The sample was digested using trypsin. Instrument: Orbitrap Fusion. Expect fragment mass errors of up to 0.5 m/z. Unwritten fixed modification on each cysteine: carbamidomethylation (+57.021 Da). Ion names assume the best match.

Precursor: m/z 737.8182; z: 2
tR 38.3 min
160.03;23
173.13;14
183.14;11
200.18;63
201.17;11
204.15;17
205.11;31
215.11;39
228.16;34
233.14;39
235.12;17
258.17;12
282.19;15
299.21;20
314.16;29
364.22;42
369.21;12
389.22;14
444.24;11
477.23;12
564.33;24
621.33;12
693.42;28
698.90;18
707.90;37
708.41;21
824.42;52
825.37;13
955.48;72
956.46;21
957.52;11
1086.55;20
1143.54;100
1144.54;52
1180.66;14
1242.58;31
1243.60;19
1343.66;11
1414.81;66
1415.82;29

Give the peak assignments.
204.15 -> y2, 364.22 -> y3, 477.23 -> y4, 564.33 -> y5, 693.42 -> y6, 824.42 -> y7, 955.48 -> y8, 1086.55 -> y9, 1143.54 -> y10, 1242.58 -> y11, 1343.66 -> y12, 233.14 -> b2, 389.22 -> b4, 215.11 -> b2-H2O, 314.16 -> b3-H2O, 205.11 -> a2, 825.37 -> y7 isotope, 956.46 -> y8 isotope, 1144.54 -> y10 isotope, 1243.60 -> y11 isotope

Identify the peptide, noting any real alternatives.
MTVGMMMESICGK
Probability: 99%
Not ruled out: nothing close

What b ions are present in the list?
b2 and b4.

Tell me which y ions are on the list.
y2, y3, y4, y5, y6, y7, y8, y9, y10, y11 and y12.